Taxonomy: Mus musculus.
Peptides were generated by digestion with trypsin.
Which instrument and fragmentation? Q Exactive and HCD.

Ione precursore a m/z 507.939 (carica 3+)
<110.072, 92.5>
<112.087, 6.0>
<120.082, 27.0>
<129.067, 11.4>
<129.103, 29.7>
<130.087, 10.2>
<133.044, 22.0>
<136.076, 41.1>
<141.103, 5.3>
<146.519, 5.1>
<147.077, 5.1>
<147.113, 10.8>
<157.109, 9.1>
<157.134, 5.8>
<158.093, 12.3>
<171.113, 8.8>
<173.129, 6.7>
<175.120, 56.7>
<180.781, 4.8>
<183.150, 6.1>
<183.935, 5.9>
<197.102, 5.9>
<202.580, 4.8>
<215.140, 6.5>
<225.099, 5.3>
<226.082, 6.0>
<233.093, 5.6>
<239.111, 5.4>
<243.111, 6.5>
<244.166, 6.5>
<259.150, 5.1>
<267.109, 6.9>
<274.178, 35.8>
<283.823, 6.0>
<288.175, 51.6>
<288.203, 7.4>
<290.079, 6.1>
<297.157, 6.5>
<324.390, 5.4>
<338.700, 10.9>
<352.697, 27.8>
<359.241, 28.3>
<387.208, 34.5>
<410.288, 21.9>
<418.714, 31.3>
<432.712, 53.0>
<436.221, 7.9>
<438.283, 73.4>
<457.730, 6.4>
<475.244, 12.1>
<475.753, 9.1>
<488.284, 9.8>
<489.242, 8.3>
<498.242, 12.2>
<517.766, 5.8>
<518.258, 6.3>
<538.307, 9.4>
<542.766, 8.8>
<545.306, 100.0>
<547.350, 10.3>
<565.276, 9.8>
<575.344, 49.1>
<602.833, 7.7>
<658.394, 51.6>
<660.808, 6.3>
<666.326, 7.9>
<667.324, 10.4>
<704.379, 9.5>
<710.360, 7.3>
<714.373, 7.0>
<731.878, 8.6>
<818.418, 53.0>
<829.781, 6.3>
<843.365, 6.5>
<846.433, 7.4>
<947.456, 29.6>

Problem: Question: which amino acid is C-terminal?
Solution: Arginine, written R.

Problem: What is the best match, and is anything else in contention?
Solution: RPLAHEC[+57.0215]LGEALR
Confidence: confident, 99%
Other contenders: none found

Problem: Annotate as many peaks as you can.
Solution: 545.306 (y5), 110.072 (imm(H)), 438.283 (b4), 175.120 (y1), 432.712 (b7^2), 818.418 (y7), 658.394 (y6), 288.175 (b5^2), 575.344 (b5), 947.456 (y8), 359.241 (y3), 352.697 (b6^2), 133.044 (imm(C(cam))), 410.288 (a4), 158.093 (y1-NH3), 547.350 (a5), 488.284 (y4), 704.379 (b6), 157.109 (y1-H2O), 171.113 (internal LG), 542.766 (y9^2), 288.203 (y2), 267.109 (internal HE), 290.079 (internal EC[+57.0215]), 112.087 (imm(R-NH3)), 517.766 (b9^2)

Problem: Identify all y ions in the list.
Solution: y1, y2, y3, y4, y5, y6, y7, y8 and y9.

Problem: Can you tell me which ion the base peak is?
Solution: m/z 545.306 represents y5, namely the last 5 residues (GEALR), charge 1+.